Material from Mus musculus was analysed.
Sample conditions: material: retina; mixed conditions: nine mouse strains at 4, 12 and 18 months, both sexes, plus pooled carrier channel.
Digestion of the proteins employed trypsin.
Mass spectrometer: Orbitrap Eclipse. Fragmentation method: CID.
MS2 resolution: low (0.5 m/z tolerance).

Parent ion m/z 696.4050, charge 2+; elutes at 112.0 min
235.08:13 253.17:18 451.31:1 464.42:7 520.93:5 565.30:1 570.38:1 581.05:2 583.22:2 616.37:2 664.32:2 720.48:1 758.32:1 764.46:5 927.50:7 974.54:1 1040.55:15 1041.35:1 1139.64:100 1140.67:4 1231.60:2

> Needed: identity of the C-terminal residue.
Histidine [H].

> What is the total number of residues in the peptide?
9 amino acid residues.

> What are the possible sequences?
#1 [TMTpro]-IFAQYLVPH [99%]

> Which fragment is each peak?
235.08 = y2-H2O, 253.17 = y2, 565.30 = b2, 764.46 = b4, 927.50 = b5, 974.54 = y8, 1040.55 = b6, 1041.35 = b6 13C, 1139.64 = b7, 1140.67 = b7 13C

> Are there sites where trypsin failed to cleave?
Zero.